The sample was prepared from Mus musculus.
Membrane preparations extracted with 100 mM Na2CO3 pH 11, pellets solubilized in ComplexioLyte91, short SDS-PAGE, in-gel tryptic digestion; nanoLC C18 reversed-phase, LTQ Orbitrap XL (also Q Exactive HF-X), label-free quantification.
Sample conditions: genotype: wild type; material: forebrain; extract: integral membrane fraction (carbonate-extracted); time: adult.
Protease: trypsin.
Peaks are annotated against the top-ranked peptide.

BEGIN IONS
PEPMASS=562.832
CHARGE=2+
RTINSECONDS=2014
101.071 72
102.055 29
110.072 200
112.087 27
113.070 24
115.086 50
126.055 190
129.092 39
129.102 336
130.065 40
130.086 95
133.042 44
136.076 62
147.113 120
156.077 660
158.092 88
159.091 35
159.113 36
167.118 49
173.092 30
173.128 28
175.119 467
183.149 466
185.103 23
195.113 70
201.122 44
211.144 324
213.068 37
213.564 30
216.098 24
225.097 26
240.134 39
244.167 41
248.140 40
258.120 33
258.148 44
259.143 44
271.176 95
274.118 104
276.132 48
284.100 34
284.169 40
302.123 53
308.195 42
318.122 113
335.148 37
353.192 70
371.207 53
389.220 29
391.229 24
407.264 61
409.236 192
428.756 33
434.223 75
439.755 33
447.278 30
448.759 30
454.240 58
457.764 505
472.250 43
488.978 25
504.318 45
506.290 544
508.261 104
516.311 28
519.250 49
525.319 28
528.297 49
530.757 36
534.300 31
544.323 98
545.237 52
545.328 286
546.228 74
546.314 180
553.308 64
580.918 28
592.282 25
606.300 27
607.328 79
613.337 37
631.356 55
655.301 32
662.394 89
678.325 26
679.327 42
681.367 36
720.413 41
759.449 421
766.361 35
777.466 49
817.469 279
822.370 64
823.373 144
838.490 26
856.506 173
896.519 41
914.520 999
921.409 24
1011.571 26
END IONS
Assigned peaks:
y1: 156.077
y2: 284.169
y3: 371.207
y4: 508.261
y5: 607.328
y6: 720.413
y7: 817.469
y7^2+: 409.236
y8: 914.520
y8^2+: 457.764
y9: 1011.571
y9^2+: 506.290
b2: 211.144
b3: 308.195
y3-18: 353.192
y8-18: 896.519
y8-18^2+: 448.759
a2: 183.149
PP-28 internal: 167.118
PP internal: 195.113
HS internal: 225.097
PPLV internal: 407.264
PPPLV internal: 504.318
PLVHS internal: 534.300
PPLVH internal: 544.323
PPLVHS internal: 631.356
PLVHSK internal: 662.394
imm H: 110.072
Peptide call: IPPPLVHSKH
Match confidence: 99%
Modifications: none
Molecular formula: C53H85N15O12
Share of listed intensity explained: 51%
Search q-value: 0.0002
Measured neutral mass: 1123.649 Da
Order taken from the database: none